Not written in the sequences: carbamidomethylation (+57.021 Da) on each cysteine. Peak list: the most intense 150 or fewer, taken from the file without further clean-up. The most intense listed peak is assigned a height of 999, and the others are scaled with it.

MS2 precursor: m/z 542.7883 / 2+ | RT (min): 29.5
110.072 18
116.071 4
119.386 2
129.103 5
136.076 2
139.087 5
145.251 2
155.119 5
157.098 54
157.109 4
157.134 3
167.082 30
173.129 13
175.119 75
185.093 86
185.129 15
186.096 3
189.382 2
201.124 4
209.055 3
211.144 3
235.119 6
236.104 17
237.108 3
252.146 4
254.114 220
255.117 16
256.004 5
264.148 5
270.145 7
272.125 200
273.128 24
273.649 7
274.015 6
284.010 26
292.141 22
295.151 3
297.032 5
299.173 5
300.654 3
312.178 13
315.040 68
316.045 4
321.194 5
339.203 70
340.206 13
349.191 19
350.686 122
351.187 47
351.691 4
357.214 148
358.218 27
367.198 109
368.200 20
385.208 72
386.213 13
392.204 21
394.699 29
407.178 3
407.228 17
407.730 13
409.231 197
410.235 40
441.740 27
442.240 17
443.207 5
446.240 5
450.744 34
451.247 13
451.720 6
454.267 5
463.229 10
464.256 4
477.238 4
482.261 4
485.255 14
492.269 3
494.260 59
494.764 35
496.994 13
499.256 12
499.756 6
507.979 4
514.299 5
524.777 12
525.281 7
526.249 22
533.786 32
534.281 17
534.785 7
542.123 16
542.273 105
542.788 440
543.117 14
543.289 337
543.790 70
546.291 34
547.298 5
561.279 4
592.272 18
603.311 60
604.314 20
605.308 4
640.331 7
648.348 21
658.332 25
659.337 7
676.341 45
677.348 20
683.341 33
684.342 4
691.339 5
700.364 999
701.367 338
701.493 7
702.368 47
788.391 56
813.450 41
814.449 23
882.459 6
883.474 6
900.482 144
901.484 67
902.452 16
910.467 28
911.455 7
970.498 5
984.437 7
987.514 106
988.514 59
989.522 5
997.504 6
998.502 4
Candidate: PSSLPGHPHR, secure, 99%
Mods: none
Formula: C47H73N17O13
Explained intensity: 86%
Cleavages seen: 9 of 9
Protein: Protein O-mannosyl-transferase TMTC1 (TMTC1, Q8IUR5)
Position in protein: 262-271
Neutral mass: 1083.562 Da
Stretches of unproven order: none
Matched peaks:
y6 700.364
parent(2+) 542.788
y6 M+1 701.367
parent(2+) M+1 543.289
b3-H2O 254.114
b3 272.125
y3 409.231
a4 357.214
y8 900.482
y6(2+) 350.686
b4-H2O 367.198
y9 987.514
b2 185.093
y1 175.119
b4 385.208
parent(2+) M+2 543.790
y8 M+1 901.484
y5 603.311
y9 M+1 988.514
y9(2+) 494.260
a2 157.098
y6(2+) M+1 351.187
y6 M+2 702.368
b7 676.341
y7 813.450
y3 M+1 410.235
y9(2+) M+1 494.764
y8(2+) 450.744
y4 546.291
y6-NH3 683.341
parent-H2O(2+) 533.786
b2-H2O 167.082
a4 M+1 358.218
y8-H2O(2+) 441.740
b7-H2O 658.332
b3 M+1 273.128
y7 M+1 814.449
int. PGH 292.141
int. PGHPH 526.249
y3-NH3 392.204
a7 648.348
y5 M+1 604.314
b7 M+1 677.348
b4-H2O M+1 368.200
H immonium 110.072
y7(2+) 407.228
y8-H2O(2+) M+1 442.240
b3-H2O M+1 255.117
y9-H2O(2+) 485.255
y7(2+) M+1 407.730
y8(2+) M+1 451.247
int. SL-CO 173.129
y2 312.178
b4 M+1 386.213
b7-H2O M+1 659.337
int. HP 235.119
y4 M+1 547.298
y9 M+2 989.522
a5 454.267
y6-NH3 M+1 684.342
y1-H2O 157.109
y6(2+) M+2 351.691
b5-H2O 464.256
b5 482.261
int. SL 201.124
y2-NH3 295.151
int. LP 211.144
b2 M+1 186.096

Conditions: Sample source (organism): Homo sapiens. Acquired with HCD fragmentation.